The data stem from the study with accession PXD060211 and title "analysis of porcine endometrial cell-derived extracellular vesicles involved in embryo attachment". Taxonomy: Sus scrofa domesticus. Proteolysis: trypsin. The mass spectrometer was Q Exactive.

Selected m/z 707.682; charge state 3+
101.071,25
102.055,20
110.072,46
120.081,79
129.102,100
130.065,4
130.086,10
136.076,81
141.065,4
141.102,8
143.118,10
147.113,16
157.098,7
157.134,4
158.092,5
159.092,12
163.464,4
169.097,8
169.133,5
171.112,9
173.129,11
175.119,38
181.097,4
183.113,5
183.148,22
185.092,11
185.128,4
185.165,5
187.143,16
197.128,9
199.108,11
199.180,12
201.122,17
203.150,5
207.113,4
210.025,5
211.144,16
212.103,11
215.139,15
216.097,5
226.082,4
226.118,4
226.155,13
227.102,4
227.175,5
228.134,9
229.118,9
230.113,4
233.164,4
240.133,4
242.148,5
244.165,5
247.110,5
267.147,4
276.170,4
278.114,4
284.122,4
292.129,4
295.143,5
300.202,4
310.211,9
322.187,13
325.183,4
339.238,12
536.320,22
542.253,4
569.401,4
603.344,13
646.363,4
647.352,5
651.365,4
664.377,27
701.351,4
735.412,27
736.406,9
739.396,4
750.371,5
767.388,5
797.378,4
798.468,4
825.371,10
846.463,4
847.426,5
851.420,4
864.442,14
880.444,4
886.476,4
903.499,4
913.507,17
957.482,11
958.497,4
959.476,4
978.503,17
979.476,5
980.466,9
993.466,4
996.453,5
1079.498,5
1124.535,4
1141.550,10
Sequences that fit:
1. KFVEVM[+15.9949]TEYNEAQTLFR [99%]
PTMs: oxidation on M6 | Chemical formula: C95H145N23O30S | Monoisotopic mass: 2120.0248 Da | Explained intensity: 39% | Observed mass: 2120.024 Da | Residues the ladder does not order: K1-F2, V3-V5, T14-L15
Labelled peaks: Imm-Q (101.071), Imm-E (102.055), Imm-F (120.081), Imm-Y (136.076), y1-NH3 (158.092), y1 (175.119), b2 (276.170), y2 (322.187), y4 (536.320), b5 (603.344), y5-H2O (646.363), y5-NH3 (647.352), y5 (664.377), y6 (735.412), b6 (750.371), y7-H2O (846.463), y7-NH3 (847.426), b7 (851.420), y7 (864.442), y8 (978.503), b8 (980.466), y9-NH3 (1124.535), y9 (1141.550)